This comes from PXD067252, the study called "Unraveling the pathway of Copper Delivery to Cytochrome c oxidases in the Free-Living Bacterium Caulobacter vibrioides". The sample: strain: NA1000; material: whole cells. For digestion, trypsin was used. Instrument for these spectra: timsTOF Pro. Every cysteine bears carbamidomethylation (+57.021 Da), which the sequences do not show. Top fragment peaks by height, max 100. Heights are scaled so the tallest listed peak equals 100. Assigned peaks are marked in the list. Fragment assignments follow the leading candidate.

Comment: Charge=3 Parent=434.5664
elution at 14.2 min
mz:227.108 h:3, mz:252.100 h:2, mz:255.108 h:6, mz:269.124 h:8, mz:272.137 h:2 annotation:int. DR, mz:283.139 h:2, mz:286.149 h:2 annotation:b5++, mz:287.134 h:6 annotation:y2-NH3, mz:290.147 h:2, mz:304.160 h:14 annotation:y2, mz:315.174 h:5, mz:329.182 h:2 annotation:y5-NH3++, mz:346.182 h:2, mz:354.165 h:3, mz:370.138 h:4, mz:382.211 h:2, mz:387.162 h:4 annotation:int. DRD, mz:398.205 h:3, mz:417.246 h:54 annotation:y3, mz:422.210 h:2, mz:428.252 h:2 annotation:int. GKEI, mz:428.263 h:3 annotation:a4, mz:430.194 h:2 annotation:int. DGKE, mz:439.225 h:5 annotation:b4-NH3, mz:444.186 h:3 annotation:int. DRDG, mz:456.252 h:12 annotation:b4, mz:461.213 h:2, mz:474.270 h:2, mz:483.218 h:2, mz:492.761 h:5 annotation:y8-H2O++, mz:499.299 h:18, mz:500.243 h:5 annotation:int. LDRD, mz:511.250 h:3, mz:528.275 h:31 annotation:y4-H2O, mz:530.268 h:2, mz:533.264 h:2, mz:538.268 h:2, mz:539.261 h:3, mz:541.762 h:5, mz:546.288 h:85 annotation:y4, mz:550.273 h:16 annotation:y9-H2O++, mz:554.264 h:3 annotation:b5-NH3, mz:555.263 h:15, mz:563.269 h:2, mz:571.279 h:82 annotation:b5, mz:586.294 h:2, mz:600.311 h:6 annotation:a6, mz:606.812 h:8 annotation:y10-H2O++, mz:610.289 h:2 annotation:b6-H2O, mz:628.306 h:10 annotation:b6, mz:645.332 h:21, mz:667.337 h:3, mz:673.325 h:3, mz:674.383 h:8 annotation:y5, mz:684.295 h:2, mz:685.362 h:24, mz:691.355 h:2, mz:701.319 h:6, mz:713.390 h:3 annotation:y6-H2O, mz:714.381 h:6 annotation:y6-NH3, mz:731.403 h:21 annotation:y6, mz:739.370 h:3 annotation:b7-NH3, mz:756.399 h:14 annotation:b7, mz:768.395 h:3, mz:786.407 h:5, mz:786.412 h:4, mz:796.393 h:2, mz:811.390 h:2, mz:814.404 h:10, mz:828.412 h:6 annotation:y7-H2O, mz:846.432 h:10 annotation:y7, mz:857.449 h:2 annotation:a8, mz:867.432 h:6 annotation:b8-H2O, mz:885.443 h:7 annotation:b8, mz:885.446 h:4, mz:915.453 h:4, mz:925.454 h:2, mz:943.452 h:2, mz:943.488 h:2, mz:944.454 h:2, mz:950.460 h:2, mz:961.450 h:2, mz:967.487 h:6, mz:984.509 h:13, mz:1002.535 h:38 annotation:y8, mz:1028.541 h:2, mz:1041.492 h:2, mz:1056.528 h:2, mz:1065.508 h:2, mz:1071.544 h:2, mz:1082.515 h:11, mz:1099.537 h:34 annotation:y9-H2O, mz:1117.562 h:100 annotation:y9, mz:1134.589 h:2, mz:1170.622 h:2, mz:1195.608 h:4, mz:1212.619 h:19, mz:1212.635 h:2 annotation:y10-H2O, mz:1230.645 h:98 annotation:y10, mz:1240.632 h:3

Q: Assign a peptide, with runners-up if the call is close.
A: ALDRDGKEIER, almost certain